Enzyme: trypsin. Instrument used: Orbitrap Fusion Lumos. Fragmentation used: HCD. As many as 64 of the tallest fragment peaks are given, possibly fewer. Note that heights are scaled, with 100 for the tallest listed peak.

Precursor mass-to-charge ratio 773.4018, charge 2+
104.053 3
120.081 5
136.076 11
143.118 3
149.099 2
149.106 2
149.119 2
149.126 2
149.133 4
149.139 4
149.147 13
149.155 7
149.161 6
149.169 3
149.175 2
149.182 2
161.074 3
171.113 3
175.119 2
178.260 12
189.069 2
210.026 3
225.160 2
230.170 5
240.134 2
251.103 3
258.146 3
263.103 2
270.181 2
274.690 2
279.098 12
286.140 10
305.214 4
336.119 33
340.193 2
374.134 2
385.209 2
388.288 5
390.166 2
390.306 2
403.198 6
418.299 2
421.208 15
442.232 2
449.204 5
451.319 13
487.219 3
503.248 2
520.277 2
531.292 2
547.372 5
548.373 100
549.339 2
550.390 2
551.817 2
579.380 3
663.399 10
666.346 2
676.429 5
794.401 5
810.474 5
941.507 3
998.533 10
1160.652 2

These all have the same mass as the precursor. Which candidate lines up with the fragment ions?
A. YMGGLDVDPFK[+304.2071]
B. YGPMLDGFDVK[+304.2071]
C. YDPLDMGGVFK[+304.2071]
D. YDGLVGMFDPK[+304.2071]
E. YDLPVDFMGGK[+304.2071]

Select D (YDGLVGMFDPK[+304.2071]). b and y ions matched: 2 for A, 2 for B, 2 for C, 9 for D and 2 for E.

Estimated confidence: very strong, 99%
Marked peaks:
M immonium	104.053
F immonium	120.081
Y immonium	136.076
int. GL-CO	143.118
int. GM-CO	161.074
int. GL	171.113
int. GM	189.069
a2	251.103
int. FD	263.103
int. GLV	270.181
b2	279.098
int. DGL	286.140
whole tag	305.214
b3	336.119
int. DGLV	385.209
a4	421.208
b4	449.204
y1	451.319
y2	548.373
y3	663.399
y4	810.474
y5	941.507
y6	998.533